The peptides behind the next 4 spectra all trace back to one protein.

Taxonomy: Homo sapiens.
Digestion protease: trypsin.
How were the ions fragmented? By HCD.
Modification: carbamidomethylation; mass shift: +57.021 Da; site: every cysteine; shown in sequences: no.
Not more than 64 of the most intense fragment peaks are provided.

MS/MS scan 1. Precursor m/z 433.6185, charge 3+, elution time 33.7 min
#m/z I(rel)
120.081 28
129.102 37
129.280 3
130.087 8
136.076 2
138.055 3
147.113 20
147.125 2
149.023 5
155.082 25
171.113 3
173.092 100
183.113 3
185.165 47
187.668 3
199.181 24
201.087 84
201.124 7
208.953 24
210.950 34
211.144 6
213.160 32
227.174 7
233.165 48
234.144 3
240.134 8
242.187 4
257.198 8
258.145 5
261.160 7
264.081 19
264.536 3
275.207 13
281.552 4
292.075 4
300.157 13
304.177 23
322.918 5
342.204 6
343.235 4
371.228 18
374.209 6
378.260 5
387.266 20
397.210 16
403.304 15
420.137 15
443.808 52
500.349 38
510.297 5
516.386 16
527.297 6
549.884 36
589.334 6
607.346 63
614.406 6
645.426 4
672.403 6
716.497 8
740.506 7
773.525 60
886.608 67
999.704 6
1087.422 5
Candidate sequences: {"AEVILGSIIKKK": "99%"}
Annotated peaks: y1-H2O (129.102) | y1-NH3 (130.087) | y1 (147.113) | int LG (171.113) | a2 (173.092) | int SI-H2O (183.113) | int VI-CO (185.165) | int IL-CO (199.181) | b2 (201.087) | int SI (201.124) | int VI (213.160) | int IL (227.174) | int LGS-H2O (240.134) | int IK (242.187) | y2-H2O (257.198) | int LGS (258.145) | y2 (275.207) | b3 (300.157) | int EVI (342.204) | int ILGS (371.228) | y7-H2O++ (378.260) | y7++ (387.266) | y3 (403.304) | y8++ (443.808) | y9++ (500.349) | y4 (516.386) | y10++ (549.884) | y11++ (614.406) | y6 (716.497) | y7 (773.525) | y8 (886.608)

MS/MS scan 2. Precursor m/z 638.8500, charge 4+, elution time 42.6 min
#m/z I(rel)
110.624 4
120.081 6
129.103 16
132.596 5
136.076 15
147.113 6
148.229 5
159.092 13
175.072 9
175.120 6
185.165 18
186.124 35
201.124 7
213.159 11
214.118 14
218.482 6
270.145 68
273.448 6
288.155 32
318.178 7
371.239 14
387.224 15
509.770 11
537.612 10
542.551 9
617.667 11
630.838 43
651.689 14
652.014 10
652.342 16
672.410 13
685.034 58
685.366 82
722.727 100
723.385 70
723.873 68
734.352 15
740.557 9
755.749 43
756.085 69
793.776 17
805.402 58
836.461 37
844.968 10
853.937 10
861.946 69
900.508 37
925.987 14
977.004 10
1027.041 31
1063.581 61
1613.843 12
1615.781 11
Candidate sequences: {"SSLVITTKLYWGGKAETERGLSR": "99%"}
Annotated peaks: imm(Y) (136.076) | imm(W) (159.092) | b2 (175.072) | y1 (175.120) | int LV-CO (185.165) | int GK (186.124) | int SL (201.124) | int LV (213.159) | b3-H2O (270.145) | b3 (288.155) | b4 (387.224) | y9++ (509.770) | y16+++ (617.667) | y12++ (630.838) | y18+++ (685.034) | y18+++ 13C (685.366) | y19+++ (722.727) | y13++ (723.873) | y20+++ (755.749) | y20+++ 13C (756.085) | y14++ (805.402) | y15++ (861.946) | y16++ (925.987) | y18++ (1027.041)

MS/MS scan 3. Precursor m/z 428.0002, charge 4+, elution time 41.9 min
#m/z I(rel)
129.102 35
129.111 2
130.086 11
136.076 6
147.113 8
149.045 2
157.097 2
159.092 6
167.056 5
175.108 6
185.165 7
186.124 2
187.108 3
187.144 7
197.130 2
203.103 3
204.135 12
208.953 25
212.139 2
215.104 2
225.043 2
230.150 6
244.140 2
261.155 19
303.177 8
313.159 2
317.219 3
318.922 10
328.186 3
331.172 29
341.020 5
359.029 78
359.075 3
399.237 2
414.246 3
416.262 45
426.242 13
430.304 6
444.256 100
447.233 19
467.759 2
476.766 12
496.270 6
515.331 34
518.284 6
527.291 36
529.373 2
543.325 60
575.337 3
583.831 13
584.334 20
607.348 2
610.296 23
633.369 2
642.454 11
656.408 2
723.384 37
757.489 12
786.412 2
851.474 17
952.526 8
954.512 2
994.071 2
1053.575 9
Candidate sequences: {"RSSLVITTKLYWGGK": "99%"}
Annotated peaks: y1-H2O (129.102) | a1 (129.111) | y1-NH3 (130.086) | imm(Y) (136.076) | y1 (147.113) | imm(W) (159.092) | int TT-CO (175.108) | y2-H2O (186.124) | y2-NH3 (187.108) | int TT (203.103) | y2 (204.135) | int TK-H2O (212.139) | int TK (230.150) | b2 (244.140) | y3 (261.155) | a3 (303.177) | b3-H2O (313.159) | b3 (331.172) | a4 (416.262) | y7++ (426.242) | b4 (444.256) | y4 (447.233) | y8-H2O++ (467.759) | y8++ (476.766) | a5 (515.331) | y9-H2O++ (518.284) | y9++ (527.291) | b5 (543.325) | y10++ (583.831) | y5 (610.296) | y11++ (633.369) | b6 (656.408) | y6 (723.384) | y7 (851.474) | y8 (952.526) | y9 (1053.575)

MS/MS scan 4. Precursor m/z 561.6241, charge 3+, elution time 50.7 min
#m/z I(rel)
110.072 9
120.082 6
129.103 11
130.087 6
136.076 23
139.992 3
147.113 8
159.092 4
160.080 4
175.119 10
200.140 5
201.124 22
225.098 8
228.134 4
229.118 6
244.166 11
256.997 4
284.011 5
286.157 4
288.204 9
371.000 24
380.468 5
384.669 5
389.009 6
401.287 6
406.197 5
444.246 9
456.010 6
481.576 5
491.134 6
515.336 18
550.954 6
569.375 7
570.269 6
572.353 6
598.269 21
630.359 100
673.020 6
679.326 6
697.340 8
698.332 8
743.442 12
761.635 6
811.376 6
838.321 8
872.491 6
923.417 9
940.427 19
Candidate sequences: {"[Acetyl]-MTSHVVNEIDNILR": "99%"}
Annotated peaks: imm(H) (110.072) | y1 (175.119) | int NI-CO (200.140) | int ID-CO (201.124) | int SH (225.098) | int NI (228.134) | int ID (229.118) | y2 (288.204) | y3 (401.287) | b7++ (406.197) | y4 (515.336) | a5 (570.269) | b5 (598.269) | y5 (630.359) | b6-H2O (679.326) | b6 (697.340) | b12++ (698.332) | y6 (743.442) | b7 (811.376) | y7 (872.491) | b8 (940.427)

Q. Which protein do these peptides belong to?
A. Voltage-gated potassium channel subunit beta-1 (KCNAB1, Q14722).

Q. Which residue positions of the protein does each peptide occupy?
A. AEVILGSIIKKK (147-158), RSSLVITTKLYWGGK (162-176), SSLVITTKLYWGGKAETERGLSR (163-185), MTSHVVNEIDNILR (395-408).

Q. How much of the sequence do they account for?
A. The peptides include 50 of the 419 residues of the protein (12%).